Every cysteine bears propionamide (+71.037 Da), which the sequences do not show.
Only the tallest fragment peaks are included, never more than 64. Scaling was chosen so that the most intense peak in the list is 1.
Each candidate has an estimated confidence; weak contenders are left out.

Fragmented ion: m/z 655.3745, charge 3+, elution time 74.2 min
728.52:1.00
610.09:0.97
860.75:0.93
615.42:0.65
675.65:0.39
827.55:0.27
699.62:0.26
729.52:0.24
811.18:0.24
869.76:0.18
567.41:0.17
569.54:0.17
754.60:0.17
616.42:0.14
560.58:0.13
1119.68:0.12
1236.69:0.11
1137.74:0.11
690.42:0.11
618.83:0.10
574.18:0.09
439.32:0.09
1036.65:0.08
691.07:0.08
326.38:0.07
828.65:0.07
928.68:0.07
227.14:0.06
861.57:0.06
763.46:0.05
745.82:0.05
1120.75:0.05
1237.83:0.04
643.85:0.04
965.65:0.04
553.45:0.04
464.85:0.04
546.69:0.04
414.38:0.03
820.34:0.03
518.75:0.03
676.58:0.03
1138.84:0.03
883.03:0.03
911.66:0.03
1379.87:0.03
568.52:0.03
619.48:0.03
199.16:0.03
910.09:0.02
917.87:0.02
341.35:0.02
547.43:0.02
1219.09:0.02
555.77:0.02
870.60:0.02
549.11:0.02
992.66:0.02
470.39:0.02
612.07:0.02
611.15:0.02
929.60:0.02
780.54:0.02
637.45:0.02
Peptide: LIVIQPWDATVIPEIEK (prob. 0.99)
Formula: C93H150N20O26
Error: -0.7 ppm
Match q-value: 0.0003
Order not shown by the fragments: P6-D8, P13-K17
Matched peaks: a2 at 199.16, b2 at 227.14, b3 at 326.38, y7^2 at 414.38, b4 at 439.32, y8^2 at 464.85, b10-H2O^2 at 560.58, b5 at 567.41, b5 M+1 at 568.52, b10^2 at 569.54, b11-H2O^2 at 610.09, y5 at 615.42, y5 M+1 at 616.42, b11^2 at 618.83, b12^2 at 675.65, y12-H2O^2 at 690.42, y12^2 at 699.62, y6 at 728.52, y6 M+1 at 729.52, y13-H2O^2 at 754.60, y13^2 at 763.46, y14-H2O^2 at 811.18, y7 at 827.55, y7 M+1 at 828.65, y15-H2O^2 at 860.75, y15^2 at 869.76, y8-NH3 at 911.66, y8 at 928.68, y8 M+1 at 929.60, b8 at 965.65, b9 at 1036.65, b10-H2O at 1119.68, b10-H2O M+1 at 1120.75, b10 at 1137.74, b10 M+1 at 1138.84, b11 at 1236.69, b11 M+1 at 1237.83, y12-H2O at 1379.87

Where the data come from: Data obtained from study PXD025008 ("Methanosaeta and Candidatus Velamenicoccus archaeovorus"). Conditions of this sample: run type: fraction series; organism: Methanosaeta and Candidatus Velamenicoccus archaeovorus (enrichment culture); material: cells; medium: methanogenic medium with limonene as carbon source; extract: 10 000 S pellet (10kS cells); fraction: gel slice 10. Cleavage enzyme: trypsin. Data were collected with CID fragmentation on LTQ Orbitrap Velos. MS2 resolution: low (0.5 m/z tolerance).